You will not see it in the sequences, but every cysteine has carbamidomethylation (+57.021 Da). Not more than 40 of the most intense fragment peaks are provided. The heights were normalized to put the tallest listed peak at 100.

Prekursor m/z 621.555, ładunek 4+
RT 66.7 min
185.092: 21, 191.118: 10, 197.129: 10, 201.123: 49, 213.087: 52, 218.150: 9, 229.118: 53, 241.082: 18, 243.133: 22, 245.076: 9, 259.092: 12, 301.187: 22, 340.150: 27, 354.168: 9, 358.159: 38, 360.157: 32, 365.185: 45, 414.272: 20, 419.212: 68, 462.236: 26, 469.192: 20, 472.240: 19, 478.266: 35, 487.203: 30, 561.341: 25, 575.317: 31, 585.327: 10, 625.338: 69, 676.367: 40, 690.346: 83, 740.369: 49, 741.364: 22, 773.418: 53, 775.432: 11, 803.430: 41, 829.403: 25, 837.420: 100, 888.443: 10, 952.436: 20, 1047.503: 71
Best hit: AFKDIDIEDLEELDPDFIM[+15.9949]AK (99%)
PTMs: oxidation on M19
Molecular formula: C111H171N23O39S
Matched intensity: 93%
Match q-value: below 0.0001
Protein: Eukaryotic translation initiation factor 3 subunit A (EIF3A, Q14152)
Organism: Homo sapiens
Matched peaks: 185.092: DP-CO internal | 191.118: a2 | 201.123: y2-NH3 | 213.087: DP internal | 218.150: y2 | 229.118: DI internal | 241.082: EE-H2O internal | 243.133: IE internal | 245.076: ED internal | 259.092: EE internal | 301.187: y3-CH4SO | 340.150: DIE-H2O internal | 358.159: DIE internal | 360.157: PDF internal | 365.185: y3 | 414.272: y4-CH4SO | 419.212: y7²⁺ | 462.236: b4 | 472.240: KDID internal | 478.266: y4 | 487.203: EDLE internal | 561.341: y5-CH4SO | 575.317: b5 | 625.338: y5 | 676.367: y6-CH4SO | 690.346: b6 | 740.369: y6 | 773.418: y7-CH4SO | 775.432: a7 | 803.430: b7 | 837.420: y7 | 888.443: y8-CH4SO | 952.436: y8 | 1047.503: b9

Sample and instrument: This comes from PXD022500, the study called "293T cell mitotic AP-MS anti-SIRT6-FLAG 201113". Material from Homo sapiens was analysed. Recorded for this sample: strain: HEK293T; material: cells; treatment: paclitaxel (mitotic arrest); time: mitosis; medium: DMEM with 10% fetal bovine serum; extract: anti-FLAG immunoprecipitation, in-gel digest. The protein sample was treated with trypsin for digestion. These are HCD spectra acquired on Q Exactive HF.